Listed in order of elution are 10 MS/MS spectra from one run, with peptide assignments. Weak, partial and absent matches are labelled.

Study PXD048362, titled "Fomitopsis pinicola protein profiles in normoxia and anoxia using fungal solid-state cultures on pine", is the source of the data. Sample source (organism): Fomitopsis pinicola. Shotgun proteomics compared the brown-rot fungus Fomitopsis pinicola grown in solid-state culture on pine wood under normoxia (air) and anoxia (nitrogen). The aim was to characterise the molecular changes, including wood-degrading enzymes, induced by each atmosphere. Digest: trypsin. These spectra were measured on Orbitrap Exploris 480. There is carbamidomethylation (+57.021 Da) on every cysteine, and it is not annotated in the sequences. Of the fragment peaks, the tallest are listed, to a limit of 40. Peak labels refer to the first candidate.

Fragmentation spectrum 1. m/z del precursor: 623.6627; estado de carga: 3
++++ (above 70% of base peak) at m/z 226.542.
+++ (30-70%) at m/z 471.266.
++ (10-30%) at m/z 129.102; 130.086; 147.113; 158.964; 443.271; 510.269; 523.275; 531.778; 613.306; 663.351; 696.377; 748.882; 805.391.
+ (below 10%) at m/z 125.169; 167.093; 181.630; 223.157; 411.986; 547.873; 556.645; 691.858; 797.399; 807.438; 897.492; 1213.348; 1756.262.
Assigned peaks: 147.113 y1 +K | 807.438 y7 | 523.275 y9++ +TH | 471.266 b5 | 696.377 b7 +PQ | 531.778 b10++ +QTH | 613.306 b11++ +Y | 805.391 b15++ | 129.102 y1-H2O | 130.086 y1-NH3 | 443.271 a5
Proposed peptide: RGSGIPQQTHYVGNNIK (90%)
Calculated monoisotopic mass: 1867.9653 Da | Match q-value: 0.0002 | Measured neutral mass: 1867.966 Da

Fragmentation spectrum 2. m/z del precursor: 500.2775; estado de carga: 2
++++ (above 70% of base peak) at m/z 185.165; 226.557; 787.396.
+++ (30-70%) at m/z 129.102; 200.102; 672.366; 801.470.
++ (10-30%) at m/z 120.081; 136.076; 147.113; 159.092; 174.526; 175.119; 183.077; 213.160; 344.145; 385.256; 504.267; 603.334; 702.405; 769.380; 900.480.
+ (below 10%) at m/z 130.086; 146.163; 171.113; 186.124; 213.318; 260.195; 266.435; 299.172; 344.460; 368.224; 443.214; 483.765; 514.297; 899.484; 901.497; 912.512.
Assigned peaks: 175.119 y1 +R | 385.256 y3 +PL | 514.297 y4 +E | 672.366 y6 +GT | 787.396 y7 +D | 900.480 y8 +L | 213.160 b2 +VL | 299.172 y5-H2O++ | 769.380 y7-H2O | 185.165 a2
Proposed peptide: VLDGTEPLR (99%)
Calculated monoisotopic mass: 998.5397 Da | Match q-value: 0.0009 | Measured neutral mass: 998.540 Da
Probably co-isolated: AQVVVDEIK, charge 2, m/z 500.79; its peaks: 147.113 y1 | 200.102 b2 | 260.195 y2 | 504.267 y4 | 603.334 y5 | 702.405 y6 | 801.470 y7

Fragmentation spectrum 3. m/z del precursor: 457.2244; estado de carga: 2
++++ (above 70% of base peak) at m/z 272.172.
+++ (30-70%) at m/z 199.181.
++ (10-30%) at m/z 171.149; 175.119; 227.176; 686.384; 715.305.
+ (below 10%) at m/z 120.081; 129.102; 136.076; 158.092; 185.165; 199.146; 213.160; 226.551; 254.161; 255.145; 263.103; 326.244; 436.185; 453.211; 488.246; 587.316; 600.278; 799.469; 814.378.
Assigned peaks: 175.119 y1 +R | 453.211 y3 +YD | 600.278 y4 +F | 715.305 y5 +D | 814.378 y6 +V | 199.146 b2 +VV | 158.092 y1-NH3 | 436.185 y3-NH3 | 171.149 a2 | 120.081 imm F | 136.076 imm Y
Proposed peptide: VVDFYDR (99%)
Calculated monoisotopic mass: 912.4341 Da | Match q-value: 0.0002 | Measured neutral mass: 912.434 Da
Probably co-isolated: LIVVTDPR, charge 2, m/z 456.78; its peaks: 227.176 b2 | 272.172 y2 | 326.244 b3 | 488.246 y4 | 587.316 y5 | 686.384 y6 | 799.469 y7

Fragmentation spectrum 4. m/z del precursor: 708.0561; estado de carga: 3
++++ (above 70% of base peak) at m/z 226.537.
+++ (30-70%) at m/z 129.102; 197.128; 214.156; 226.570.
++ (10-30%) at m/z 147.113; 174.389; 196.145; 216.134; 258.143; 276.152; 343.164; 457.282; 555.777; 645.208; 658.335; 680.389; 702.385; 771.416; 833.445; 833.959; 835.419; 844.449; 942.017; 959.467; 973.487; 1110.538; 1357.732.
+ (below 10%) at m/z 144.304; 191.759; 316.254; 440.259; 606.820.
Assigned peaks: 147.113 y1 +K | 276.152 y2 +E | 658.335 y6 | 844.449 y8 +SV | 973.487 y9 +E | 1110.538 y10 +H | 555.777 y10++ | 833.445 y15++ | 457.282 b4 | 129.102 y1-H2O | 258.143 y2-H2O | 214.156 a2 | 702.385 parent-NH3+++
Proposed peptide: QISKPVIFVHESVGPEVEK (90%)
Calculated monoisotopic mass: 2121.1470 Da | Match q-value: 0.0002 | Measured neutral mass: 2121.146 Da

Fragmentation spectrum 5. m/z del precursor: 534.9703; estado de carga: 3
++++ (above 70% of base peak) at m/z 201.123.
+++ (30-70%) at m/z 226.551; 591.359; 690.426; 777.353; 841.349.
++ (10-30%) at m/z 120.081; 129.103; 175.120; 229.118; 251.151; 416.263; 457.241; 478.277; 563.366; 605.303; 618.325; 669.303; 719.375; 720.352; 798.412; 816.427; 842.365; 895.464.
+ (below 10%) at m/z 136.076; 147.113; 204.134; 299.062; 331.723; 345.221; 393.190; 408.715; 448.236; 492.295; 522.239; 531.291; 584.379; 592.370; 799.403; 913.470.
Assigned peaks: 175.120 y1 +R | 345.221 y3 +AV | 416.263 y4 +A | 531.291 y5 +D | 618.325 y6 +S | 719.375 y7 +T | 816.427 y8 +P | 408.715 y8++ | 913.470 y9 +P | 457.241 y9++ | 478.277 b5 | 591.359 b6 +I | 690.426 b7 +V | 798.412 y8-H2O | 799.403 y8-NH3 | 895.464 y9-H2O | 448.236 y9-H2O++ | 129.103 a2 | 563.366 a6 | 251.151 internal-LH
Proposed peptide: VGALHIVPPTSDAAVR (99%)
Calculated monoisotopic mass: 1601.8889 Da | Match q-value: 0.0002 | Measured neutral mass: 1601.889 Da
Probably co-isolated: DLGDFEAM(ox)R, charge 2, m/z 535.23; its peaks: 229.118 b2 | 393.190 y3 | 522.239 y4 | 669.303 y5 | 841.349 y7

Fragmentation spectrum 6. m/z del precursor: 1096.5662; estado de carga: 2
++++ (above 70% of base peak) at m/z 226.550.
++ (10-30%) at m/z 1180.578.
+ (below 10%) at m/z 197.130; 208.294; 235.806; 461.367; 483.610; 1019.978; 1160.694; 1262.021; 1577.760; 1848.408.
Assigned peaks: 1180.578 y11 | 1577.760 y16 | 197.130 b2 +VP
Proposed peptide: VPAIAYGGPSVPPDQPSPESVK (60%)
Measured neutral mass: 2191.118 Da

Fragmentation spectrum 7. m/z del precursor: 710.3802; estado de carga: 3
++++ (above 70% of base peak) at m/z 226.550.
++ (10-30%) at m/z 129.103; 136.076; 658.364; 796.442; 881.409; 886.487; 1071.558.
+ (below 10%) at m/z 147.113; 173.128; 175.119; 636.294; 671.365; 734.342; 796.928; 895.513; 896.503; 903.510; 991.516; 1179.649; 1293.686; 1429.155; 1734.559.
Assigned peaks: 175.119 y1 +R | 658.364 y5 | 886.487 y7 +DI | 1071.558 y10 +GGA | 796.442 b7 | 895.513 b8 +V | 136.076 imm Y
Proposed peptide: SWVRPAVVYGGADINQQLR (90%)
Calculated monoisotopic mass: 2128.1178 Da | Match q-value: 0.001 | Measured neutral mass: 2128.119 Da

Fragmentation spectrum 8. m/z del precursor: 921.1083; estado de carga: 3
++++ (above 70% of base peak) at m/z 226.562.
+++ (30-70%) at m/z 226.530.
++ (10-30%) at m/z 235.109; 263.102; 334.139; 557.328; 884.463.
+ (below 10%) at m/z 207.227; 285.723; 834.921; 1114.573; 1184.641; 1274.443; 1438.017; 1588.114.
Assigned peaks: 557.328 y5 | 884.463 y17++ | 263.102 b2 +DF | 334.139 b3 +A | 235.109 a2
Proposed peptide: DFAAESNCVVANLDADAAQNKPLAEK (90%)
Calculated monoisotopic mass: 2760.3025 Da | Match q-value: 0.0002 | Measured neutral mass: 2760.303 Da

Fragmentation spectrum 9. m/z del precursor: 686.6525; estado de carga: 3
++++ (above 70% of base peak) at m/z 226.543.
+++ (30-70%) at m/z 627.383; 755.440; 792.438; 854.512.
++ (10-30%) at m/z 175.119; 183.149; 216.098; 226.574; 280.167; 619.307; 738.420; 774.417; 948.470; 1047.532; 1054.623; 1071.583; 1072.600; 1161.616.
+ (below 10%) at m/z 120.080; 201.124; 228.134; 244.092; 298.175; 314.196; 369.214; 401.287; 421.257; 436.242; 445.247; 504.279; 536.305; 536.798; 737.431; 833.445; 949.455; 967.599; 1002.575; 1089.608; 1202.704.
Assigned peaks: 175.119 y1 +R | 504.279 y4 +TVE | 619.307 y5 +D | 833.445 y7 +TI | 948.470 y8 +D | 1047.532 y9 +V | 244.092 b2 +NE | 216.098 a2
Proposed peptide: NEDTWDHLVDTIDTVER (90%)
Calculated monoisotopic mass: 2056.9338 Da | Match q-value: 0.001 | Measured neutral mass: 2056.936 Da
Probably co-isolated: GLIHLNGSPISLVQPEILR, charge 3, m/z 686.07; its peaks: 401.287 y3 | 421.257 b4 | 627.383 y5 | 755.440 y6 | 792.438 b8 | 854.512 y7 | 967.599 y8 | 1002.575 b10 | 1054.623 y9 | 1089.608 b11

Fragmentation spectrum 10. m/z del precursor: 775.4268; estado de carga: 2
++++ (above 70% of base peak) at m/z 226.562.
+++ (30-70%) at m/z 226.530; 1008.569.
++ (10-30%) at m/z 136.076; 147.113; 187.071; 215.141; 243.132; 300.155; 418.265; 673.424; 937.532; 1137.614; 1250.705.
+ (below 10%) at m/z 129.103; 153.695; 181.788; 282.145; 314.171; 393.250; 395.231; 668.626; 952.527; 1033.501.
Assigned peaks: 147.113 y1 +K | 418.265 y4 +TGL | 673.424 y7 +GVV | 937.532 y9 +YT | 1008.569 y10 +A | 1137.614 y11 +E | 1250.705 y12 +L | 187.071 b2 +EG | 300.155 b3 +I | 129.103 y1-H2O | 282.145 b3-H2O | 395.231 b4-H2O | 215.141 internal-LE-CO | 243.132 internal-LE | 314.171 internal-LEA | 136.076 imm Y
Proposed peptide: EGILEAYTGVVTGLK (99%)
Calculated monoisotopic mass: 1548.8399 Da | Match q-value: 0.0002 | Measured neutral mass: 1548.839 Da